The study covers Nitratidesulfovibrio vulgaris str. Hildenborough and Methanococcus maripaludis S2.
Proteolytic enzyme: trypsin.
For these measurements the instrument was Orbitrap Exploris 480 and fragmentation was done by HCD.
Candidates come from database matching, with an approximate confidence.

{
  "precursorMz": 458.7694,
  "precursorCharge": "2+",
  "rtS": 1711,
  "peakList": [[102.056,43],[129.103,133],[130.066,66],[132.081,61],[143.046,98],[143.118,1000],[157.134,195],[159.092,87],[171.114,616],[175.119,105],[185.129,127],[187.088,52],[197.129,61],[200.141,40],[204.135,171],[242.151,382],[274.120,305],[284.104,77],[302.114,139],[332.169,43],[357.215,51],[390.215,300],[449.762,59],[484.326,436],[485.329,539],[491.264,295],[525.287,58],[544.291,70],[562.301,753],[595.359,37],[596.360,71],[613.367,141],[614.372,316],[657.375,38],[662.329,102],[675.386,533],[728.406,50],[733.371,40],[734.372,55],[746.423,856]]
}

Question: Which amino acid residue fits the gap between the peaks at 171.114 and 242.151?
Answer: The spacing of 71.037 matches alanine (A), whose residue mass is 71.037.

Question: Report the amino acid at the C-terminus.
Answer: K, that is, lysine.

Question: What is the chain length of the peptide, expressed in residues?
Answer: Number of residues: 9.

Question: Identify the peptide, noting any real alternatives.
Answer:
  GLALATWGK	0.99

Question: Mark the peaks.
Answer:
m/z 143.118: a2
m/z 746.423: y7
m/z 562.301: y5
m/z 171.114: b2
m/z 675.386: y6
m/z 242.151: b3
m/z 390.215: y3
m/z 491.264: y4
m/z 157.134: int LA-CO
m/z 204.135: y2
m/z 129.103: y1-H2O
m/z 185.129: int LA
m/z 159.092: imm W
m/z 544.291: y5-H2O
m/z 449.762: precursor-H2O 2+
m/z 357.215: int ALAT
m/z 728.406: y7-H2O
m/z 657.375: y6-H2O

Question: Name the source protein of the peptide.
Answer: Molybdopterin-guanine dinucleotide biosynthesis protein B, putative (DVU_0589, Q72EI9, Nitratidesulfovibrio vulgaris), residues 127 to 135.

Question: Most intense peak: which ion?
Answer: The ion a2 gives the peak at m/z 143.118; it corresponds to the first 2 residues (GL), charge 1+, minus CO.